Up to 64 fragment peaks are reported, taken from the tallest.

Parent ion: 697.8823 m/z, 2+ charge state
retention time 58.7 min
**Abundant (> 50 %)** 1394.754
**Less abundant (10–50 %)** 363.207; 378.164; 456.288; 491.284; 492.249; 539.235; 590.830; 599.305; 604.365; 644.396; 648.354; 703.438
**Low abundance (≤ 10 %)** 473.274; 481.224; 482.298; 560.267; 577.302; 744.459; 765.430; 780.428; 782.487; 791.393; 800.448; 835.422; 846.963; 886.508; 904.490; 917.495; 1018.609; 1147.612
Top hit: VDYLSNVLKDTK
How sure: 99%
Chemical formula: C62H103N15O21; Error: +3.4 ppm; Matched intensity: 62%; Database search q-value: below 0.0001; Protein: ribonucleoside-diphosphate reductase (Fjoh_4066, A5FCJ5); Position in protein: 130-141
Fragment ions: y4 (491.284), y5 (604.365), y6 (703.438), y10²⁺ (590.830), y11²⁺ (648.354), b3 (378.164), b7 (791.393), b8 (904.490), b10 (1147.612), y4-H2O (473.274), y7-NH3 (800.448), y8-H2O (886.508), b5-H2O (560.267), precursor (1394.754)

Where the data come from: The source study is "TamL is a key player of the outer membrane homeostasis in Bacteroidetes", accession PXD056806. Sample source (organism): Flavobacterium johnsoniae. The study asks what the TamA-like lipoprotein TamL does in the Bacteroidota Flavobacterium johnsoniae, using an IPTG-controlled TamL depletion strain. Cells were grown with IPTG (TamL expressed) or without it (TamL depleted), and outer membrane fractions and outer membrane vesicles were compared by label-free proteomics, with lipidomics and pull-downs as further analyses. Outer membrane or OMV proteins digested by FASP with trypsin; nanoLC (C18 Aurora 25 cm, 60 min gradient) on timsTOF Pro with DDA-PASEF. Sample details: medium: CYE medium. The peptides come from proteins digested with trypsin. The instrument used was timsTOF Pro.